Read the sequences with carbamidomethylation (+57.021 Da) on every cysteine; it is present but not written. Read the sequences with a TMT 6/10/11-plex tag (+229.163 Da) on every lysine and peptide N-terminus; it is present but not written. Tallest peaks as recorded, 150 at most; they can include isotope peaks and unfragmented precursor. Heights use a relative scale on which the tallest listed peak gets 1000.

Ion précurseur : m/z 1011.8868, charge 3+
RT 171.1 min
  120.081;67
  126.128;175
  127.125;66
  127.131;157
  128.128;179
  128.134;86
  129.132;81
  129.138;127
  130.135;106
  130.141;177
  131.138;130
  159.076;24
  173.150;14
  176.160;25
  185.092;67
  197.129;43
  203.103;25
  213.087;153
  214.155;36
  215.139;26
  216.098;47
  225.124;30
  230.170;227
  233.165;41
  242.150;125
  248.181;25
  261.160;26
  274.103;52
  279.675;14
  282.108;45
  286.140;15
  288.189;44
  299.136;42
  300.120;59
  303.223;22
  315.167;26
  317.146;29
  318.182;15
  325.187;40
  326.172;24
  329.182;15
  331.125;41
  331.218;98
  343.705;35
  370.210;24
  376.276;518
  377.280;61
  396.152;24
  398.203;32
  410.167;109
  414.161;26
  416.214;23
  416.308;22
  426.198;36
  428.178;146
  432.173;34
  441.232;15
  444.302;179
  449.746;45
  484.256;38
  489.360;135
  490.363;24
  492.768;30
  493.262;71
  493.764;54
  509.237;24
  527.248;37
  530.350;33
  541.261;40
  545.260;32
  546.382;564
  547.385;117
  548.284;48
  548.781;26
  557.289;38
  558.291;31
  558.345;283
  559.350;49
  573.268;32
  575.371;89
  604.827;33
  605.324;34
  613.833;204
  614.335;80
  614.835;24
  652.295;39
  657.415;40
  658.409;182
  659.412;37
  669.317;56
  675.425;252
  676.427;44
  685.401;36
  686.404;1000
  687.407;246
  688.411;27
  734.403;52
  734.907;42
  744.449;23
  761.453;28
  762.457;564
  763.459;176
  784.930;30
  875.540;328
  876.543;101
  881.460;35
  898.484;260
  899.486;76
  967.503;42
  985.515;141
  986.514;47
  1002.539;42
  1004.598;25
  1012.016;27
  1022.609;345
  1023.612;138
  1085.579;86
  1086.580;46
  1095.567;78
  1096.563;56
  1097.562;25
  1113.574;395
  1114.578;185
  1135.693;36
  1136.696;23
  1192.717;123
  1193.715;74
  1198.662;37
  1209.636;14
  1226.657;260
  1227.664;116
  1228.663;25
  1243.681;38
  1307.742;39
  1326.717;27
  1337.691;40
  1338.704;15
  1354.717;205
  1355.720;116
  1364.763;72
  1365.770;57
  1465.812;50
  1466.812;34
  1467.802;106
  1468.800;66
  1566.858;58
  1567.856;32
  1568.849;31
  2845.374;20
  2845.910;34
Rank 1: TLNQPDSQLQLTTGN(deam)GLFLSEGLK (confidence 99%)
Mods: deamidation on N15; Chemical formula: C128[13C]8H223N31[15N]2O44; Calculated mass: 3032.6436 Da; Mass error: -1.6 ppm; Matched intensity: 85%; Order not shown by the fragments: P5-D6
Assigned peaks:
120.081 → imm F
126.128 → reporter ion
127.125 → reporter ion
127.131 → reporter ion
128.128 → reporter ion
128.134 → reporter ion
129.132 → reporter ion
129.138 → reporter ion
130.135 → reporter ion
130.141 → reporter ion
131.138 → reporter ion
159.076 → TG internal
185.092 → PD-CO internal
197.129 → LT-H2O internal
203.103 → TT internal
213.087 → PD internal
214.155 → QL-CO internal
215.139 → LT internal
216.098 → SQ internal
230.170 → tag ion
233.165 → LF-CO internal
242.150 → QL internal
261.160 → LF internal
274.103 → TGN(deam) internal
282.108 → PDS-H2O internal
286.140 → N(deam)GL internal
300.120 → PDS internal
303.223 → a1
318.182 → GLF internal
329.182 → SQL internal
331.125 → DSQ internal
331.218 → b1
370.210 → QLQ internal
376.276 → y1
377.280 → y1+i
416.308 → a2
428.178 → QPDS internal
444.302 → b2
489.360 → y2
490.363 → y2+i
530.350 → a3
541.261 → PDSQL internal
546.382 → y3
547.385 → y3+i
558.345 → b3
559.350 → b3+i
657.415 → y4-H2O
658.409 → a4
659.412 → a4+i
669.317 → PDSQLQ internal
675.425 → y4
676.427 → y4+i
686.404 → b4
687.407 → b4+i
688.411 → b4+2i
744.449 → y5-H2O
762.457 → y5
763.459 → y5+i
875.540 → y6
876.543 → y6+i
881.460 → b6-NH3
898.484 → b6
899.486 → b6+i
967.503 → b7-H2O
985.515 → b7
986.514 → b7+i
1004.598 → y7-H2O
1022.609 → y7
1023.612 → y7+i
1085.579 → a8
1086.580 → a8+i
1095.567 → b8-H2O
1096.563 → b8-H2O+i
1097.562 → b8-H2O+2i
1113.574 → b8
1114.578 → b8+i
1135.693 → y8
1136.696 → y8+i
1192.717 → y9
1193.715 → y9+i
1198.662 → a9
1209.636 → b9-NH3
1226.657 → b9
1227.664 → b9+i
1228.663 → b9+2i
1307.742 → y10
1326.717 → a10
1337.691 → b10-NH3
1338.704 → b10-NH3+i
1354.717 → b10
1355.720 → b10+i
1364.763 → y11
1365.770 → y11+i
1465.812 → y12
1466.812 → y12+i
1467.802 → b11
1468.800 → b11+i
1566.858 → y13
1567.856 → y13+i
1568.849 → y13+2i

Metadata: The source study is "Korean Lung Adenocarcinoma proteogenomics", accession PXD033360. Taxon: Homo sapiens. The digestion used trypsin. Spectra from Q Exactive, fragmentation method HCD.